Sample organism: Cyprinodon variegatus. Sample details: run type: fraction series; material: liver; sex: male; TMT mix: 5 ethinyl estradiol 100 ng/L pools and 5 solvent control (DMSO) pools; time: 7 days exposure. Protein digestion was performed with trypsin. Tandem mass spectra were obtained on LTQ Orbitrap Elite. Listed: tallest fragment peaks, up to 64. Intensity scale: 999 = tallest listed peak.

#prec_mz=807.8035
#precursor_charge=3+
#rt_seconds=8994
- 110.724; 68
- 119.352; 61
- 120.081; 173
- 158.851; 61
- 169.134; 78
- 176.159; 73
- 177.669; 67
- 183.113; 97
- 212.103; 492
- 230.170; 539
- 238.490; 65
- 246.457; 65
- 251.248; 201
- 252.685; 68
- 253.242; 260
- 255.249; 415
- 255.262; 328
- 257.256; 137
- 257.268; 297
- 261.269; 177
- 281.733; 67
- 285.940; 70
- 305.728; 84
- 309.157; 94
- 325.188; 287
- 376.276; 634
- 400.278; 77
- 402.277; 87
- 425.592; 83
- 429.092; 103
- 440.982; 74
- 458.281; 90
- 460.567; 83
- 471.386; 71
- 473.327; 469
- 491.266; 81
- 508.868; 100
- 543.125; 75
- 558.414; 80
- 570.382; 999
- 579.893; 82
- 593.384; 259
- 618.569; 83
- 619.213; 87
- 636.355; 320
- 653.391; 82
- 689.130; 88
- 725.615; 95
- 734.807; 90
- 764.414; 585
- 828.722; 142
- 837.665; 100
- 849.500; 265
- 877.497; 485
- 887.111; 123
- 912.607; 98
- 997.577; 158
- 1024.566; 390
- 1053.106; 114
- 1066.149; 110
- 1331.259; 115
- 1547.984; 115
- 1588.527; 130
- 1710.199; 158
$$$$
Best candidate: K[TMT6plex]YDQLFPNLAYGVLPPK[TMT6plex]
Reliability: fairly confident, 90%
Elemental formula: C111[13C]8H183N23[15N]2O28; Calculated monoisotopic mass: 2420.3873 Da; Precursor error: +0.5 ppm; Bonds covered: 7 of 16; From protein: Cytochrome P450 family 8 subfamily B member 1, tandem duplicate 2 (A0A3Q2ECB1); Residues: 226-242; Protein's organism: Cyprinodon variegatus
Marked peaks:
- 570.382: y3
- 376.276: y1
- 764.414: b4
- 230.170: cleaved tag
- 877.497: b5
- 473.327: y2
- 1024.566: b6
- 636.355: b3
- 325.188: int(PNL)
- 849.500: a5
- 120.081: imm. F